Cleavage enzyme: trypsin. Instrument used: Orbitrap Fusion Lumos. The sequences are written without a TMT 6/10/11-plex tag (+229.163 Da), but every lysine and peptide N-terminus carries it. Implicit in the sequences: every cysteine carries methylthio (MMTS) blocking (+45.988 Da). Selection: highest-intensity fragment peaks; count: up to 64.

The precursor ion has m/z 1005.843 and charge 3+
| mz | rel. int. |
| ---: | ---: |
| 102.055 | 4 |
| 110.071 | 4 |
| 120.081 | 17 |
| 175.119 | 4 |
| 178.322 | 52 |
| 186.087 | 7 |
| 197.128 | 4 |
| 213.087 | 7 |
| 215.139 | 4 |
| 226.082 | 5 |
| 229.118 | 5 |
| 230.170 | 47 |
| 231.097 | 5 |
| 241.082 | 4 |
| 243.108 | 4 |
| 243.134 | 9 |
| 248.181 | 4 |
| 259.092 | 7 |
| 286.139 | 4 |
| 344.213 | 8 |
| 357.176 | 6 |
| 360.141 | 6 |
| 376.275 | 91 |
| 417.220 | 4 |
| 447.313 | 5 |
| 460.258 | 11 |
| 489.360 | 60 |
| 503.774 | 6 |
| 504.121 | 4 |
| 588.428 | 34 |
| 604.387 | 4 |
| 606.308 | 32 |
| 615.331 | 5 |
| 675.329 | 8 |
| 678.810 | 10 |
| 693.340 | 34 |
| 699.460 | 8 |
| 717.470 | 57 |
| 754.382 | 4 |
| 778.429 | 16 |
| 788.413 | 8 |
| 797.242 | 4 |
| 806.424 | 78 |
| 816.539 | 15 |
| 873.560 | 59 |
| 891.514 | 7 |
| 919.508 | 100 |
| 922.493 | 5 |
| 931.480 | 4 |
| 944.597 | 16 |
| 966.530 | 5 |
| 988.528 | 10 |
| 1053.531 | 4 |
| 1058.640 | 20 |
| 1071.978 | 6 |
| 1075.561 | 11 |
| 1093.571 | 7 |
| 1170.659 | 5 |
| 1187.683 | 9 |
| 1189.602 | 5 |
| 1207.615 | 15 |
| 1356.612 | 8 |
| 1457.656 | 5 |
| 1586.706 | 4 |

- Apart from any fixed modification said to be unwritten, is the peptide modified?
  No, nothing to report.

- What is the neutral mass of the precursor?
  Computed: 3014.507 Da. Method: (m/z − 1.00728) × 3.

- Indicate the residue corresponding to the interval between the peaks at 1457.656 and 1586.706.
  Spacing 129.050 -> glutamate (E), residue mass 129.043.

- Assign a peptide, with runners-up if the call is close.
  {"NFDSLISSNCTEELENAGVEVLK": "99%"}

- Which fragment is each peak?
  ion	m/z
b6	919.508
y1	376.275
b5	806.424
y2	489.360
y6	873.560
y4	717.470
intact tag	230.170
y3	588.428
b4	693.340
b3	606.308
y8	1058.640
immonium F	120.081
y7	944.597
a5	778.429
y5	816.539
b9	1207.615
b8-H2O	1075.561
b7-H2O	988.528
y9	1187.683
EL internal	243.134
y4-H2O	699.460
b4-H2O	675.329
b5-H2O	788.413
b1	344.213
b10	1356.612
b8	1093.571
NA internal	186.087
a6	891.514
EE internal	259.092
TE-H2O internal	213.087
TEE internal	360.141
LEN internal	357.176
TE internal	231.097
b11	1457.656
b9-H2O	1189.602
y9-NH3	1170.659
VE internal	229.118
EE-H2O internal	241.082
immonium E	102.055
EL-CO internal	215.139
b12	1586.706
GVE internal	286.139
NAG internal	243.108

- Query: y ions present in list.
  y1, y2, y3, y4, y5, y6, y7, y8 and y9.

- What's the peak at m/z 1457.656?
  Ion b11 is the peak at m/z 1457.656: the first 11 residues (NFDSLISSNCT), charge 1+.